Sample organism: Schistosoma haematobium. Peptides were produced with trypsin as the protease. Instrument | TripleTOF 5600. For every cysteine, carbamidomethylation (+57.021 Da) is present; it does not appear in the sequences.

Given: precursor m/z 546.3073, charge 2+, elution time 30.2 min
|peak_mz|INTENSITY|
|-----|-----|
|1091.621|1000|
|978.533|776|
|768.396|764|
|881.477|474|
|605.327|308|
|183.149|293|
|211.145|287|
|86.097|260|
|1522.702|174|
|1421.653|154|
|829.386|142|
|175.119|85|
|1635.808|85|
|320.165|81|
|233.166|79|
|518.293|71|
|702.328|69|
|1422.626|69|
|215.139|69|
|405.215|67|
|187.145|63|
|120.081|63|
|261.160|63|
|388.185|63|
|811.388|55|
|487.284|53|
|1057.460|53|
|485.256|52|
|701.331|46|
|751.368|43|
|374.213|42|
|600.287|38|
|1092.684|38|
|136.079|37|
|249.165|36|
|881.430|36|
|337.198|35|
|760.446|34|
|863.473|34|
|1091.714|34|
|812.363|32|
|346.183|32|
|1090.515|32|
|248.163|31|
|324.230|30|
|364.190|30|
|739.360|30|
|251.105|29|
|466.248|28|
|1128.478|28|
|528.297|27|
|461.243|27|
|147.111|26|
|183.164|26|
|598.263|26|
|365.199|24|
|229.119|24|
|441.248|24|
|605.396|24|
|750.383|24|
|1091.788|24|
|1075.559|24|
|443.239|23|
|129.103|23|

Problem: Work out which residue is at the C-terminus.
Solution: Arginine, written R.

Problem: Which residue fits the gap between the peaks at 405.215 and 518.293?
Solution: The two peaks differ by 113.078; this matches leucine or isoleucine (L/I), residue mass 113.084.

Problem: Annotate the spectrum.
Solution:
m/z 175.12: y1 +R
m/z 405.22: y3 +TE
m/z 518.29: y4 +L
m/z 605.33: y5 +S
m/z 768.40: y6 +Y
m/z 881.48: y7 +L
m/z 441.25: y7^2
m/z 978.53: y8 +P
m/z 211.15: b2 +IP
m/z 324.23: b3 +L
m/z 487.28: b4 +Y
m/z 388.19: y3-NH3
m/z 750.38: y6-H2O
m/z 751.37: y6-NH3
m/z 863.47: y7-H2O
m/z 183.15: a2
m/z 1091.62: precursor
m/z 187.15: LT-CO internal
m/z 215.14: LT internal
m/z 251.11: YS internal
m/z 364.19: LYS internal
m/z 461.24: PLYS internal
m/z 86.10: imm. L/I

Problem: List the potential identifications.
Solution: IPLYSLTER - 0.99